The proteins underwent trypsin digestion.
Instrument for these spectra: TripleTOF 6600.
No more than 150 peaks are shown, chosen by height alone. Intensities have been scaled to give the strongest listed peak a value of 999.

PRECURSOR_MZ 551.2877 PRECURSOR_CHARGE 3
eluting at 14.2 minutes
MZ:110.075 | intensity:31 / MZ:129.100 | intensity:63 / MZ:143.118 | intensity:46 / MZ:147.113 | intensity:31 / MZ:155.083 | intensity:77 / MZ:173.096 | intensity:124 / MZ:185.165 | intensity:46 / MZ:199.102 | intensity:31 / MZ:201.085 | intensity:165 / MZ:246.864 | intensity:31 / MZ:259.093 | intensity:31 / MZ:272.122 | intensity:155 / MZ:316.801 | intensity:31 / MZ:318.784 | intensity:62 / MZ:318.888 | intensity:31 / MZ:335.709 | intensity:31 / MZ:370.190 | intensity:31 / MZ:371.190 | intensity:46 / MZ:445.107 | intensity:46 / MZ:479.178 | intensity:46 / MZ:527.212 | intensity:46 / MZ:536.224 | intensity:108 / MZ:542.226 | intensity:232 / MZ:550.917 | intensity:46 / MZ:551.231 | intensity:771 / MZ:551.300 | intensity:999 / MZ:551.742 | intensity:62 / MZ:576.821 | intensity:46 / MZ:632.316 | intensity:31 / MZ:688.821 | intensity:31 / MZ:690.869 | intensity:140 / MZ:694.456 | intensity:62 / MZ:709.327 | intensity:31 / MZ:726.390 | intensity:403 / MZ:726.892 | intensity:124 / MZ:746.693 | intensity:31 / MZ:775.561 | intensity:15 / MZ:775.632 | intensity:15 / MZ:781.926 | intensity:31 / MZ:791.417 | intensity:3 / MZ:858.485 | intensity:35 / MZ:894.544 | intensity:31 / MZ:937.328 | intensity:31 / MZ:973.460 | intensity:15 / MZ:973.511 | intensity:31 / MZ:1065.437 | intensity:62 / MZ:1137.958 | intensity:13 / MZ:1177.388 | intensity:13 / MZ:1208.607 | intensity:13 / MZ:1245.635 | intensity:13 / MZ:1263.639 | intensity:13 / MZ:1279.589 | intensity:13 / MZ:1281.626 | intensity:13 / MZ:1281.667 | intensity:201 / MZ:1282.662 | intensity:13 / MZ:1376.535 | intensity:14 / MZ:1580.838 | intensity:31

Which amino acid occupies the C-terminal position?
Lysine (K)

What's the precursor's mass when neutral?
It is 1650.841 Da, since (m/z − 1.00728) × 3 gives that value.

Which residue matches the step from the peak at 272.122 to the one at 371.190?
The gap equals 99.068 and corresponds to valine (V), which has a residue mass of 99.068.

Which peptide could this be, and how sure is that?
AEAVEEEEAPKPKPK
Confidence: 99%

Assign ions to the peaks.
147.113 y1; 201.085 b2; 259.093 int EE; 272.122 b3; 371.190 b4; 576.821 y10^2; 690.869 y12^2; 694.456 y6; 726.390 y13^2; 726.892 y13^2+i; 894.544 y8; 1263.639 y11-H2O; 1281.667 y11; 1282.662 y11+i; 1580.838 y14